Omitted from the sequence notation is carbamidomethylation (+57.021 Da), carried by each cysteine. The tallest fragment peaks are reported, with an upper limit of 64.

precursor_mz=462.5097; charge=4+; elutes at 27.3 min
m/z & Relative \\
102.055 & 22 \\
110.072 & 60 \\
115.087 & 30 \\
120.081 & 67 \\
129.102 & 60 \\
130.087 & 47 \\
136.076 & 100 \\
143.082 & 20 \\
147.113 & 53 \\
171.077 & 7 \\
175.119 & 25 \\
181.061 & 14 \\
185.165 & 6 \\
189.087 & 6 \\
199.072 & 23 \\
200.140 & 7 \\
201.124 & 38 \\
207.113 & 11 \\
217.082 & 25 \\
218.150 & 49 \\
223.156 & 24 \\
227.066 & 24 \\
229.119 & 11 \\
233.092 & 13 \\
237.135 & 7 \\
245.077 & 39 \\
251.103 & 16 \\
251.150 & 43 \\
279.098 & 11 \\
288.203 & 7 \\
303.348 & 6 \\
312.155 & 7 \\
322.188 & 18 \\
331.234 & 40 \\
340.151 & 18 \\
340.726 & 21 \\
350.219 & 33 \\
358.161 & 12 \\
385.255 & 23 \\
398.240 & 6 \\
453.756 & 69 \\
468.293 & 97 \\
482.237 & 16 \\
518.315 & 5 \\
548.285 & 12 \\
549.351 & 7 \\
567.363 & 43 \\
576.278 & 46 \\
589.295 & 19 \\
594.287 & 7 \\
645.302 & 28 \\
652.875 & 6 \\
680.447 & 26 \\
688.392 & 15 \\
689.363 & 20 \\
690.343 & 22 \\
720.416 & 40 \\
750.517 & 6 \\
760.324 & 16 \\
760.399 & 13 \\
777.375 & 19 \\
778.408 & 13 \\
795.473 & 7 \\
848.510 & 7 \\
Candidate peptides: {"AATDIANTQLKPTHPIR": "strong, 90%"}
Modifications: none | Chemical formula: C80H135N25O25 | Theoretical neutral mass: 1846.0061 Da | Precursor mass error: +1.9 ppm | Share of listed intensity explained: 15% | Bond coverage: 8 of 16 | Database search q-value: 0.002 | Precursor neutral mass: 1846.010 Da
Labelled peaks: imm H (110.07), a2 (115.09), b2 (143.08), y1 (175.12), y2 (288.20), y3 (385.26), y11++ (652.88), y12++ (688.39), y6 (720.42), y7 (848.51)
Looks chimeric with: EDLVHIAK, 2+, precursor 462.76. Ions: y1 (147.11), y2 (218.15), b2 (245.08), y3 (331.23), b3 (358.16), y4 (468.29), y5 (567.36), b5 (594.29), y6 (680.45), b7 (778.41), y7 (795.47)

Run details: In terms of species, the sample is from Macrostomum lignano. Recorded for this sample: strain: DV1; material: tail tissue; extract: deglycosylated. The sample was digested using trypsin. Data were collected with HCD fragmentation on Q Exactive.